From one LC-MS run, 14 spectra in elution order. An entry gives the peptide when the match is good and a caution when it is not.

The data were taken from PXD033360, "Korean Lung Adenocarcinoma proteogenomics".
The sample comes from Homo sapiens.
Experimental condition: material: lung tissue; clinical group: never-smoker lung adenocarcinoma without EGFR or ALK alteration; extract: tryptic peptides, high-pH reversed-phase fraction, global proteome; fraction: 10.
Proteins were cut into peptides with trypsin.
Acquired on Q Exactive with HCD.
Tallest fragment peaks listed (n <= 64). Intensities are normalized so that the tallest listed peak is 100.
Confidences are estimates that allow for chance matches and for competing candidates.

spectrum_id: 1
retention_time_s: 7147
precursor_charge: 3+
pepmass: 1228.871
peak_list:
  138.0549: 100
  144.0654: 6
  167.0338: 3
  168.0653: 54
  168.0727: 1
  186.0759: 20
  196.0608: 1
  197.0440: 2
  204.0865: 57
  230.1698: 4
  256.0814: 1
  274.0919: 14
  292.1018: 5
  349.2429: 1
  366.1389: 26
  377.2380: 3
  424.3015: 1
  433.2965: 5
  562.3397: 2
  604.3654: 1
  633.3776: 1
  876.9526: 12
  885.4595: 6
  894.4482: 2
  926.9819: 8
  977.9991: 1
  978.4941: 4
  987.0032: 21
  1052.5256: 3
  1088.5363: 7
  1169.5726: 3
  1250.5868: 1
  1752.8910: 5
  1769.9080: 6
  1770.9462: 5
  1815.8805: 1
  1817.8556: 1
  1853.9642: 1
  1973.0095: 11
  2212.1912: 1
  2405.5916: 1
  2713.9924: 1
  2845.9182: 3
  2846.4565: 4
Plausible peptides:
* [+229.1629]-FLNN[+1913.6770]GTC[+57.0215]TAEGK[+229.1629] via the M+1 peak, 0.90
Ions assigned: 433.2965 [y2], 562.3397 [y3], 633.3776 [y4], 894.4482 [y6], 1052.5256 [y8], 377.2380 [b1], 604.3654 [b3], 349.2429 [a1], 138.0549 [HexNAc fragment oxonium], 144.0654 [HexNAc fragment oxonium], 168.0653 [HexNAc-2H2O oxonium], 186.0759 [HexNAc-H2O oxonium], 204.0865 [HexNAc oxonium], 274.0919 [NeuAc-H2O oxonium], 292.1018 [NeuAc oxonium], 366.1389 [HexHexNAc oxonium], 885.4595 [Y0++], 987.0032 [Y1++], 1088.5363 [Y2++], 1169.5726 [Y3++], 1250.5868 [Y4++], 1973.0095 [Y1], 230.1698 [cleaved tag]

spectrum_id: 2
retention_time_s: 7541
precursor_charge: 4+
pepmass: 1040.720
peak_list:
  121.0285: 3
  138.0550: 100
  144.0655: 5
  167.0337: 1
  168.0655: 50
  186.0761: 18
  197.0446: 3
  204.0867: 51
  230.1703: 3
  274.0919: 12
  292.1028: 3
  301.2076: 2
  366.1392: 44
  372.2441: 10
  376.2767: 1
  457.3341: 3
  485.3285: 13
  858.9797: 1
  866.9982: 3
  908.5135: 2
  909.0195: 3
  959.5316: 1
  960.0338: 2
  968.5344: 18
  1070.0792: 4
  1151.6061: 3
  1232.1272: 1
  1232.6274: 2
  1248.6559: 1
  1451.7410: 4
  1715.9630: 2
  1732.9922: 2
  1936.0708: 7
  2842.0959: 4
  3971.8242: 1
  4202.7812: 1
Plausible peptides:
* [+229.1629]-AAIPSALDTNSSK[+229.1629] carrying about 2426 Da of N-glycan of unsettled composition, taking the precursor as the M+1 isotope peak, 0.90
Ions assigned: 376.2767 [y1], 1151.6061 [y9], 1248.6559 [y10], 301.2076 [b1], 372.2441 [b2], 485.3285 [b3], 457.3341 [a3], 138.0550 [HexNAc fragment oxonium], 144.0655 [HexNAc fragment oxonium], 168.0655 [HexNAc-2H2O oxonium], 186.0761 [HexNAc-H2O oxonium], 204.0867 [HexNAc oxonium], 366.1392 [HexHexNAc oxonium], 866.9982 [Y0++], 968.5344 [Y1++], 1070.0792 [Y2++], 1232.1272 [Y4++], 1732.9922 [Y0], 1936.0708 [Y1], 230.1703 [cleaved tag], 1232.6274 [Y4++ isotope]

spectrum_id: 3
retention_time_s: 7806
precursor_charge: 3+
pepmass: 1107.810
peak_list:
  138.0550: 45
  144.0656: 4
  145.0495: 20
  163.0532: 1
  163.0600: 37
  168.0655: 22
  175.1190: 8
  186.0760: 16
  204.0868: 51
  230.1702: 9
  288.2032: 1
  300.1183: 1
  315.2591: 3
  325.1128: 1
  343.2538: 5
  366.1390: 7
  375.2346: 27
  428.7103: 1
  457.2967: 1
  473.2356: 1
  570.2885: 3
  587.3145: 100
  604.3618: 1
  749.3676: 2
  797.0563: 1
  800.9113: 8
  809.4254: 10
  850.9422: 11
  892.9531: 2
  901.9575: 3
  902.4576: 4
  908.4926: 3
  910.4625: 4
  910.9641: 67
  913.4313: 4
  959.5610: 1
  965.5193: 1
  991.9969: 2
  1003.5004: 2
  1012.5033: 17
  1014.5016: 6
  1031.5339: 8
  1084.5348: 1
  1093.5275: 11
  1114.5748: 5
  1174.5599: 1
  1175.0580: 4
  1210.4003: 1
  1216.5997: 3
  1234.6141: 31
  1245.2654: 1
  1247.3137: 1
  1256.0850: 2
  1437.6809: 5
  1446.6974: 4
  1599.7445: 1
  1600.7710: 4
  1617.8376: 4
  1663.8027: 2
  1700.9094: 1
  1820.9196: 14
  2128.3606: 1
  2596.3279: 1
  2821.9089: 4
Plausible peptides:
* [+229.1629]-LN[+1702.5813]FTGPGDPDSIR via the M+1 peak, 0.90
Ions assigned: 175.1190 [y1], 288.2032 [y2], 375.2346 [y3], 587.3145 [y5], 428.7103 [y8++], 913.4313 [y9], 343.2538 [b1], 457.2967 [b2], 604.3618 [b3], 1031.5339 [b8], 473.2356 [y4-NH3], 570.2885 [y5-NH3], 315.2591 [a1], 138.0550 [HexNAc fragment oxonium], 144.0656 [HexNAc fragment oxonium], 168.0655 [HexNAc-2H2O oxonium], 186.0760 [HexNAc-H2O oxonium], 204.0868 [HexNAc oxonium], 366.1390 [HexHexNAc oxonium], 809.4254 [Y0++], 910.9641 [Y1++], 1012.5033 [Y2++], 1093.5275 [Y3++], 1174.5599 [Y4++], 1617.8376 [Y0], 1820.9196 [Y1], 300.1183 [internal PDS], 230.1702 [cleaved tag], 1175.0580 [Y4++ isotope]

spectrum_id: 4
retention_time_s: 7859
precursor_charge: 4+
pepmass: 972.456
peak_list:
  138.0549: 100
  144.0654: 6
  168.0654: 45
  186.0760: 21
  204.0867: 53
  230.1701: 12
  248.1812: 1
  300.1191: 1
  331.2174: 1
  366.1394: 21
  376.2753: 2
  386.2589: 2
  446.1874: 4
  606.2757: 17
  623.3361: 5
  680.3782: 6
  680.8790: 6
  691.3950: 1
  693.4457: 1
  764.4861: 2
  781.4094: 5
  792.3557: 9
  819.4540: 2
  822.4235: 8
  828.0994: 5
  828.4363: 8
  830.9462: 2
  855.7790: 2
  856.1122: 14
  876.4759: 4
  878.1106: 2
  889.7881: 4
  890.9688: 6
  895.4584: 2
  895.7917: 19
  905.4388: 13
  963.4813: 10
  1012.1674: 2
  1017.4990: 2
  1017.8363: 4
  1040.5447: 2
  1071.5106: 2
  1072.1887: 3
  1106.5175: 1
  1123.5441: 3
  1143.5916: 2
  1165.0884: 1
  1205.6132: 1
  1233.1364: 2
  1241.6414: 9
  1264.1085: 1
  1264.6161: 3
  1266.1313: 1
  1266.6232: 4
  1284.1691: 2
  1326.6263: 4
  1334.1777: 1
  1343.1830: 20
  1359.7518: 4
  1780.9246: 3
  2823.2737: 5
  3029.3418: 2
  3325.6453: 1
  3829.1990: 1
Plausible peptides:
* [+229.1629]-TC[+57.0215]DWLPK[+229.1629]PNMSASC[+57.0215]K[+229.1629] plus an N-glycan near 1404 Da; its composition is open, taking the precursor as the M+1 isotope peak, 0.90
Ions assigned: 376.2753 [y1], 623.3361 [y3], 781.4094 [y5], 1123.5441 [y8], 331.2174 [b1], 606.2757 [b3], 792.3557 [b4], 905.4388 [b5], 1359.7518 [b7], 680.3782 [b7++], 1106.5175 [y8-NH3], 138.0549 [HexNAc fragment oxonium], 144.0654 [HexNAc fragment oxonium], 168.0654 [HexNAc-2H2O oxonium], 186.0760 [HexNAc-H2O oxonium], 204.0867 [HexNAc oxonium], 366.1394 [HexHexNAc oxonium], 828.0994 [Y0+++], 895.7917 [Y1+++], 963.4813 [Y2+++], 1012.1674 [Y2+Fuc+++], 1017.4990 [Y3+++], 1241.6414 [Y0++], 1343.1830 [Y1++], 230.1701 [cleaved tag], 680.8790 [b7++ isotope], 828.4363 [Y0+++ isotope], 1017.8363 [Y3+++ isotope]

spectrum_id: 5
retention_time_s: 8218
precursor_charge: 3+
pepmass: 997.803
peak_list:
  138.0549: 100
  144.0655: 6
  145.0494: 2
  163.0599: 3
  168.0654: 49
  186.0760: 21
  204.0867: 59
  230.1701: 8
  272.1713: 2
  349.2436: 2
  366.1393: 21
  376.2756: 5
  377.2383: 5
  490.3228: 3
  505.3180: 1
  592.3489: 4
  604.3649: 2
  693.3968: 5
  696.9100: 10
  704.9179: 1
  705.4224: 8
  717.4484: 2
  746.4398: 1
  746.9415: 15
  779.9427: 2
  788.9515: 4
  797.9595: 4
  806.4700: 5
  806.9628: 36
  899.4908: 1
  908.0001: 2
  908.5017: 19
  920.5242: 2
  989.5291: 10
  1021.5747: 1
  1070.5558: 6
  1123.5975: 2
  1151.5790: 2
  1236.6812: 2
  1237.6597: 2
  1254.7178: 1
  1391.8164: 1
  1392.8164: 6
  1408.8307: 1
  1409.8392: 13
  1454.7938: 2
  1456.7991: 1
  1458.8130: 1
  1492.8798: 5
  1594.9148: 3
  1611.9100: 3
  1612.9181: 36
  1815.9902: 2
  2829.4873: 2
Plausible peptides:
* [+229.1629]-FLN[+1581.5551]LTSEK[+229.1629], 0.90
Ions assigned: 376.2756 [y1], 505.3180 [y2], 592.3489 [y3], 693.3968 [y4], 920.5242 [y6], 377.2383 [b1], 490.3228 [b2], 604.3649 [b3], 717.4484 [b4], 349.2436 [a1], 138.0549 [HexNAc fragment oxonium], 144.0655 [HexNAc fragment oxonium], 168.0654 [HexNAc-2H2O oxonium], 186.0760 [HexNAc-H2O oxonium], 204.0867 [HexNAc oxonium], 366.1393 [HexHexNAc oxonium], 705.4224 [Y0++], 806.9628 [Y1++], 908.5017 [Y2++], 989.5291 [Y3++], 1070.5558 [Y4++], 1151.5790 [Y5++], 1409.8392 [Y0], 1612.9181 [Y1], 1815.9902 [Y2], 230.1701 [cleaved tag]

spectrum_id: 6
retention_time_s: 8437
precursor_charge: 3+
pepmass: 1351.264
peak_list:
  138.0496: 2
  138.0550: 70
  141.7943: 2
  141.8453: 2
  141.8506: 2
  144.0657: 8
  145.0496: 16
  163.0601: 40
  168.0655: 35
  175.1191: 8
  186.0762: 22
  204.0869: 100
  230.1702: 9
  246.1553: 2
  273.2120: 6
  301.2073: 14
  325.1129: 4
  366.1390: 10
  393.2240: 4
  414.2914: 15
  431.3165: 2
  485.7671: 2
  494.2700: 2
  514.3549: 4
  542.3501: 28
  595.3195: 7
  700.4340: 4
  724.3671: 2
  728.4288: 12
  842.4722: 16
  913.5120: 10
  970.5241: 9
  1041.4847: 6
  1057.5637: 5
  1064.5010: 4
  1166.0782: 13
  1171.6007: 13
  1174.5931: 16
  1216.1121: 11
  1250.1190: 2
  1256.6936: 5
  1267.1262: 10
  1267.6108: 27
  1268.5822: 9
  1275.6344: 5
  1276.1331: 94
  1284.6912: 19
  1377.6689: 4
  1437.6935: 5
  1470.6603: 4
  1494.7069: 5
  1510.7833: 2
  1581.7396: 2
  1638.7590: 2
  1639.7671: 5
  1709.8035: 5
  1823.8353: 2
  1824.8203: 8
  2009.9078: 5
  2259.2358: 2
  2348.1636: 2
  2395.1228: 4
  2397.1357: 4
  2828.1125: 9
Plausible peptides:
* [+229.1629]-ALQWNAGSGGLPEN[+1702.5813]ETTFAR via the M+1 peak, 0.90
Ions assigned: 175.1191 [y1], 246.1553 [y2], 393.2240 [y3], 494.2700 [y4], 595.3195 [y5], 724.3671 [y6], 1064.5010 [y9], 301.2073 [b1], 414.2914 [b2], 542.3501 [b3], 728.4288 [b4], 842.4722 [b5], 913.5120 [b6], 970.5241 [b7], 1057.5637 [b8], 1171.6007 [b10], 1284.6912 [b11], 1510.7833 [b13], 273.2120 [a1], 514.3549 [a3], 700.4340 [a4], 1256.6936 [a11], 138.0550 [HexNAc fragment oxonium], 144.0657 [HexNAc fragment oxonium], 168.0655 [HexNAc-2H2O oxonium], 186.0762 [HexNAc-H2O oxonium], 204.0869 [HexNAc oxonium], 366.1390 [HexHexNAc oxonium], 1174.5931 [Y0++], 1276.1331 [Y1++], 1377.6689 [Y2++], 2348.1636 [Y0], 230.1702 [cleaved tag]

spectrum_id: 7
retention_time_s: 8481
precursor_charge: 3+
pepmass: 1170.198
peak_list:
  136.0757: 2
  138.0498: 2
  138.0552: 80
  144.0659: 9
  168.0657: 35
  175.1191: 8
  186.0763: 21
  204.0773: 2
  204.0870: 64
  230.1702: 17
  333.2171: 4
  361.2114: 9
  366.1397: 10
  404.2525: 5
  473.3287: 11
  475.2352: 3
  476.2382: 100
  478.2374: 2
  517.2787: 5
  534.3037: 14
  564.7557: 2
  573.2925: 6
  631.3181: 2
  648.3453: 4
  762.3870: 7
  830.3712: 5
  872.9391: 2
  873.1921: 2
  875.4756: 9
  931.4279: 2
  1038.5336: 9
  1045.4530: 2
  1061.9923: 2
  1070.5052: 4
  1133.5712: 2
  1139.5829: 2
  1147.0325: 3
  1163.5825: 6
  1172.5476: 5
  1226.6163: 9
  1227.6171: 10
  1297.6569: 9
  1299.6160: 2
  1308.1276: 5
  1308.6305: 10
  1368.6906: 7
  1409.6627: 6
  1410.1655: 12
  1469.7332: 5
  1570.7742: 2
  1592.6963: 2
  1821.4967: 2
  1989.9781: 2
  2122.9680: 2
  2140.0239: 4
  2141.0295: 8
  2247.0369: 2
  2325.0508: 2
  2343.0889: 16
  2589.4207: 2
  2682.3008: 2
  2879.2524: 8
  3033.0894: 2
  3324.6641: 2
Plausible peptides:
* [+229.1629]-MDPPC[+57.0215]TN[+892.3172]TTAASTYLNNPYVR via the M+1 peak, 0.90
Ions assigned: 175.1191 [y1], 534.3037 [y4], 648.3453 [y5], 762.3870 [y6], 875.4756 [y7], 1038.5336 [y8], 1139.5829 [y9], 1226.6163 [y10], 1297.6569 [y11], 1368.6906 [y12], 1469.7332 [y13], 1570.7742 [y14], 2140.0239 [y19], 1070.5052 [y19++], 361.2114 [b1], 476.2382 [b2], 573.2925 [b3], 830.3712 [b5], 931.4279 [b6], 1045.4530 [b7], 517.2787 [y4-NH3], 631.3181 [y5-NH3], 2122.9680 [y19-NH3], 1061.9923 [y19-NH3++], 2325.0508 [b19-NH3], 333.2171 [a1], 138.0552 [HexNAc fragment oxonium], 144.0659 [HexNAc fragment oxonium], 168.0657 [HexNAc-2H2O oxonium], 186.0763 [HexNAc-H2O oxonium], 204.0870 [HexNAc oxonium], 366.1397 [HexHexNAc oxonium], 1308.1276 [Y0++], 1409.6627 [Y1++], 136.0757 [immonium Y], 230.1702 [cleaved tag], 1227.6171 [y10 isotope], 1308.6305 [Y0++ isotope], 1410.1655 [Y1++ isotope], 2141.0295 [y19 isotope]

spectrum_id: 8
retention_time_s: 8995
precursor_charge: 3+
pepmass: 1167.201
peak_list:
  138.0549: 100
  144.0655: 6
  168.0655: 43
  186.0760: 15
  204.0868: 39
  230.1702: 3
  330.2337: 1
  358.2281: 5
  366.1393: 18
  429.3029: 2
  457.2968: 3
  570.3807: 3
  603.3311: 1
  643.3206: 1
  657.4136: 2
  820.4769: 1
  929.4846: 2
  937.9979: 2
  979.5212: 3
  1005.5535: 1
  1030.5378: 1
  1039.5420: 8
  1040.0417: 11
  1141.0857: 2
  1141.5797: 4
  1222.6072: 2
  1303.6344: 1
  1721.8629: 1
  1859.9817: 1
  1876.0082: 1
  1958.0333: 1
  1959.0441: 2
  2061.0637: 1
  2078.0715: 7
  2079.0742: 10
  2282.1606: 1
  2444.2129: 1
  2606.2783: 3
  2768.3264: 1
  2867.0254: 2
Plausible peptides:
* [+229.1629]-QVLSYGQN[+1622.5816]LSFSFR via the M+2 peak, 0.90
Ions assigned: 643.3206 [y5], 358.2281 [b1], 457.2968 [b2], 570.3807 [b3], 657.4136 [b4], 820.4769 [b5], 1005.5535 [b7], 330.2337 [a1], 429.3029 [a2], 138.0549 [HexNAc fragment oxonium], 144.0655 [HexNAc fragment oxonium], 168.0655 [HexNAc-2H2O oxonium], 186.0760 [HexNAc-H2O oxonium], 204.0868 [HexNAc oxonium], 366.1393 [HexHexNAc oxonium], 937.9979 [Y0++], 1039.5420 [Y1++], 1141.0857 [Y2++], 2078.0715 [Y1], 230.1702 [cleaved tag], 1040.0417 [Y1++ isotope], 1141.5797 [Y2++ isotope], 2079.0742 [Y1 isotope]

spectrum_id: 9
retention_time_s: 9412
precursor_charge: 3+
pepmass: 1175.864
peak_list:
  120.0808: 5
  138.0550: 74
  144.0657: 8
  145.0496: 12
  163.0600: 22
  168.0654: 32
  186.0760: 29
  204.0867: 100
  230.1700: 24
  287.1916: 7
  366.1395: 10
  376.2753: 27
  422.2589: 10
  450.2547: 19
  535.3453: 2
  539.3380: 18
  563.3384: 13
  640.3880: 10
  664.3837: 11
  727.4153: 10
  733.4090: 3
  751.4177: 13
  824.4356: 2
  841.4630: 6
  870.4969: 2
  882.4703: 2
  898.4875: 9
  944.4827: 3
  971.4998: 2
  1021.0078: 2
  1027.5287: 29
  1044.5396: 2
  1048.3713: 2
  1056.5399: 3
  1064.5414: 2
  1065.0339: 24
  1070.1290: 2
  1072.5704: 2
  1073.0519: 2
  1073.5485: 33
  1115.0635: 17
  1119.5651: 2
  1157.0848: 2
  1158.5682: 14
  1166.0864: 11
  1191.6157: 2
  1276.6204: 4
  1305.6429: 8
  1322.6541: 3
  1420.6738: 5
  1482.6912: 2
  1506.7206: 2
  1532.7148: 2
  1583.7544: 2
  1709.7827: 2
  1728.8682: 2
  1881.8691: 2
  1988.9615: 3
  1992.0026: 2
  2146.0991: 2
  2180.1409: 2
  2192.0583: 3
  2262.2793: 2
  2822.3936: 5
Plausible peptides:
* [+229.1629]-GYLTSFEMFN[+1378.4757]STYK[+229.1629] via the M+1 peak, 0.90
Ions assigned: 376.2753 [y1], 539.3380 [y2], 640.3880 [y3], 727.4153 [y4], 841.4630 [y5], 1119.5651 [y7], 1583.7544 [y11], 287.1916 [b1], 450.2547 [b2], 563.3384 [b3], 664.3837 [b4], 751.4177 [b5], 898.4875 [b6], 1027.5287 [b7], 1158.5682 [b8], 1305.6429 [b9], 1506.7206 [b11], 824.4356 [y5-NH3], 971.4998 [y6-NH3], 733.4090 [b5-H2O], 422.2589 [a2], 535.3453 [a3], 870.4969 [a6], 138.0550 [HexNAc fragment oxonium], 144.0657 [HexNAc fragment oxonium], 168.0654 [HexNAc-2H2O oxonium], 186.0760 [HexNAc-H2O oxonium], 204.0867 [HexNAc oxonium], 366.1395 [HexHexNAc oxonium], 1073.5485 [Y0++], 1276.6204 [Y2++], 2146.0991 [Y0], 120.0808 [immonium F], 230.1700 [cleaved tag]

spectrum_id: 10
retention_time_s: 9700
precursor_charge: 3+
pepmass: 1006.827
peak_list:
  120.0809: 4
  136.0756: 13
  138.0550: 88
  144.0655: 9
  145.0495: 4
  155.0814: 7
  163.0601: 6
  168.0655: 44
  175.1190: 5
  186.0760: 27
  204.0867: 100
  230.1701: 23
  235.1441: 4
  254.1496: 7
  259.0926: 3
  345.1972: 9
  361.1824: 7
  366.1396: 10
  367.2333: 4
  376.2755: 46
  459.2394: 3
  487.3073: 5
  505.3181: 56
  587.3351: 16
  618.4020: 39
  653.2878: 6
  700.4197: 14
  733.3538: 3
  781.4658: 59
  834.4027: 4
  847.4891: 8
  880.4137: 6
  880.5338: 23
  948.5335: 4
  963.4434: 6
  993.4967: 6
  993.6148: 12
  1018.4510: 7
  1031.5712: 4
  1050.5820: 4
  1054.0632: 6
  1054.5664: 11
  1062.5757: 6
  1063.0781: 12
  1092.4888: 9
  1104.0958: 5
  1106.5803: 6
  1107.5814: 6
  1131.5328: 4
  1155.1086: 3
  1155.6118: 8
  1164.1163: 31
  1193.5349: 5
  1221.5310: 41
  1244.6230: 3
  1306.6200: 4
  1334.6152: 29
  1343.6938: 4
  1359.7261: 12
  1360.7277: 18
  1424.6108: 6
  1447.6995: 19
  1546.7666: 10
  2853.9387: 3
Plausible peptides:
* [+229.1629]-DN[+892.3172]ATEEEILVYLEK[+229.1629] via the M+2 peak, 0.90
Ions assigned: 376.2755 [y1], 505.3181 [y2], 618.4020 [y3], 781.4658 [y4], 880.5338 [y5], 993.6148 [y6], 345.1972 [b1], 459.2394 [b2], 1018.4510 [b7], 1131.5328 [b8], 1244.6230 [b9], 1343.6938 [b10], 487.3073 [y2-H2O], 138.0550 [HexNAc fragment oxonium], 144.0655 [HexNAc fragment oxonium], 168.0655 [HexNAc-2H2O oxonium], 186.0760 [HexNAc-H2O oxonium], 204.0867 [HexNAc oxonium], 366.1396 [HexHexNAc oxonium], 1062.5757 [Y0++], 1164.1163 [Y1++], 259.0926 [internal EE], 136.0756 [immonium Y], 230.1701 [cleaved tag], 1063.0781 [Y0++ isotope]

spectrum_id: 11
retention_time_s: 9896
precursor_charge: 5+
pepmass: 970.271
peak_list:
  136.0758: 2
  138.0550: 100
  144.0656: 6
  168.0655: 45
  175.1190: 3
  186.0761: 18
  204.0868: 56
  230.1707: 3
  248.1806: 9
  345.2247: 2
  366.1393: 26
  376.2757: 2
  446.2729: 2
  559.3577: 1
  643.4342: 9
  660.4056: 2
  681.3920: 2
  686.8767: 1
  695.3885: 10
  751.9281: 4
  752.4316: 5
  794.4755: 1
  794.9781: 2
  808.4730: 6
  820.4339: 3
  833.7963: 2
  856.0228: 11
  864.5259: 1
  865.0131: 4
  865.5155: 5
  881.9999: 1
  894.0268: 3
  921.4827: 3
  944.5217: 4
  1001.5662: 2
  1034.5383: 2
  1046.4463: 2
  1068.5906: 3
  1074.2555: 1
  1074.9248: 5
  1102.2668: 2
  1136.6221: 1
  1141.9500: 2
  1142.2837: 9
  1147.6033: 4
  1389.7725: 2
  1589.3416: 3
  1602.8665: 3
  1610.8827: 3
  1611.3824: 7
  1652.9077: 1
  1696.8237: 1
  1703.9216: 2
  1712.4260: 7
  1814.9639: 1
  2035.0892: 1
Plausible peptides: unassigned

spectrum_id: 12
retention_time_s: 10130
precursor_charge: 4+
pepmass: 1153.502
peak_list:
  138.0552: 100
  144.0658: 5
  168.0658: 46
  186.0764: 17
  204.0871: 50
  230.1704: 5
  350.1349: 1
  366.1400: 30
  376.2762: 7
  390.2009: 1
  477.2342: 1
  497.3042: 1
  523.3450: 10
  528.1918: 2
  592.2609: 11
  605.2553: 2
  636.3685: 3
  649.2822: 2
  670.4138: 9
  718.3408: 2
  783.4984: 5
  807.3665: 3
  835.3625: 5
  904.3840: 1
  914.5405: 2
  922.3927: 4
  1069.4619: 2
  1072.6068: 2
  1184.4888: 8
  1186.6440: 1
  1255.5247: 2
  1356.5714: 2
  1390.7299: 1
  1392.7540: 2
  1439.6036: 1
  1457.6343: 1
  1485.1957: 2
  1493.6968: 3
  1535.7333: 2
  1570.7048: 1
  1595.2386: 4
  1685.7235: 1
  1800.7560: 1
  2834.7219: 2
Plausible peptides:
* [+229.1629]-C[+57.0215]SDGWSFDATTLDDN[+1622.5816]GTMLFFK[+229.1629] via the M+2 peak, 0.90
Ions assigned: 376.2762 [y1], 523.3450 [y2], 670.4138 [y3], 783.4984 [y4], 914.5405 [y5], 1072.6068 [y7], 1186.6440 [y8], 390.2009 [b1], 477.2342 [b2], 592.2609 [b3], 649.2822 [b4], 835.3625 [b5], 922.3927 [b6], 1069.4619 [b7], 1184.4888 [b8], 1255.5247 [b9], 1356.5714 [b10], 1457.6343 [b11], 1570.7048 [b12], 1685.7235 [b13], 1800.7560 [b14], 904.3840 [b6-H2O], 1439.6036 [b11-H2O], 807.3665 [a5], 138.0552 [HexNAc fragment oxonium], 144.0658 [HexNAc fragment oxonium], 168.0658 [HexNAc-2H2O oxonium], 186.0764 [HexNAc-H2O oxonium], 204.0871 [HexNAc oxonium], 366.1400 [HexHexNAc oxonium], 528.1918 [Hex2HexNAc oxonium], 1493.6968 [Y0++], 1595.2386 [Y1++], 350.1349 [internal SFD], 230.1704 [cleaved tag]

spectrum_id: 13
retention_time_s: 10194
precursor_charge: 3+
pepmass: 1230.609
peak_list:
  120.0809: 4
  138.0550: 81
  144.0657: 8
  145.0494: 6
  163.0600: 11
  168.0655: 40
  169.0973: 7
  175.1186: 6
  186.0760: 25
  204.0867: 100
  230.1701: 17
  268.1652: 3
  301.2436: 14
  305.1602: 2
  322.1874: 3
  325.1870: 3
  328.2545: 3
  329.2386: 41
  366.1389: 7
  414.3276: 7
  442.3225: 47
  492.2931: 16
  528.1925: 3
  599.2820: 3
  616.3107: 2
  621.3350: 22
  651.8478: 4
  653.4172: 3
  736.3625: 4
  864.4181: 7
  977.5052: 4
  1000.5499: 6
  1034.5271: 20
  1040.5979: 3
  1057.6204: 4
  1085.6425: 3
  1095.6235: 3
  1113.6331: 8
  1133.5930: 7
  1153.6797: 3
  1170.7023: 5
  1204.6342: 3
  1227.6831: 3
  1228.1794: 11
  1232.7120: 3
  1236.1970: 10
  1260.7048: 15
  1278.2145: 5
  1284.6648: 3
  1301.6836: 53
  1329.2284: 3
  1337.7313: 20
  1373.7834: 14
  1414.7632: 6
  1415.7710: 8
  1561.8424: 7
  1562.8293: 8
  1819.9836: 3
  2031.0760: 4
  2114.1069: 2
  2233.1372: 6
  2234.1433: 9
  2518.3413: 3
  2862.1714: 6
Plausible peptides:
* [+229.1629]-VLPN[+1216.4229]GSLFLPAVGIQDEGIFR via the M+2 peak, 0.90
Ions assigned: 175.1186 [y1], 322.1874 [y2], 492.2931 [y4], 621.3350 [y5], 736.3625 [y6], 864.4181 [y7], 977.5052 [y8], 1034.5271 [y9], 1133.5930 [y10], 1204.6342 [y11], 1301.6836 [y12], 1414.7632 [y13], 1561.8424 [y14], 329.2386 [b1], 442.3225 [b2], 653.4172 [b4], 1057.6204 [b8], 1170.7023 [b9], 305.1602 [y2-NH3], 1284.6648 [y12-NH3], 1040.5979 [b8-NH3], 1153.6797 [b9-NH3], 301.2436 [a1], 414.3276 [a2], 138.0550 [HexNAc fragment oxonium], 144.0657 [HexNAc fragment oxonium], 168.0655 [HexNAc-2H2O oxonium], 186.0760 [HexNAc-H2O oxonium], 204.0867 [HexNAc oxonium], 366.1389 [HexHexNAc oxonium], 528.1925 [Hex2HexNAc oxonium], 1236.1970 [Y0++], 1337.7313 [Y1++], 169.0973 [internal PA], 268.1652 [internal PAV], 325.1870 [internal LPN], 616.3107 [internal PNGSLF], 120.0809 [immonium F], 230.1701 [cleaved tag], 1415.7710 [y13 isotope]

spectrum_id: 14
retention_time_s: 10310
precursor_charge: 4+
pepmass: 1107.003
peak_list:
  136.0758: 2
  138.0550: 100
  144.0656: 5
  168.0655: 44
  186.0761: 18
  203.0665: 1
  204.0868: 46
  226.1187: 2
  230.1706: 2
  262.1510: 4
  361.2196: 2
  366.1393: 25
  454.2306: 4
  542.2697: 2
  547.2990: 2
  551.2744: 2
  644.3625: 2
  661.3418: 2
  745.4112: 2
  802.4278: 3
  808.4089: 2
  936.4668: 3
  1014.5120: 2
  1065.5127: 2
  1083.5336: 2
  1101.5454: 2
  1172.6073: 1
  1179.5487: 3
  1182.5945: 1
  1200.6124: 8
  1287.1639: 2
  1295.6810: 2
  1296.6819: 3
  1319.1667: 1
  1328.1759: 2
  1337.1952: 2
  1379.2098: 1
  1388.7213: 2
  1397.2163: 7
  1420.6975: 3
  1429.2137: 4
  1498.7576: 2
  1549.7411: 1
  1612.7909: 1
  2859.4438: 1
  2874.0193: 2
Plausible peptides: no confident match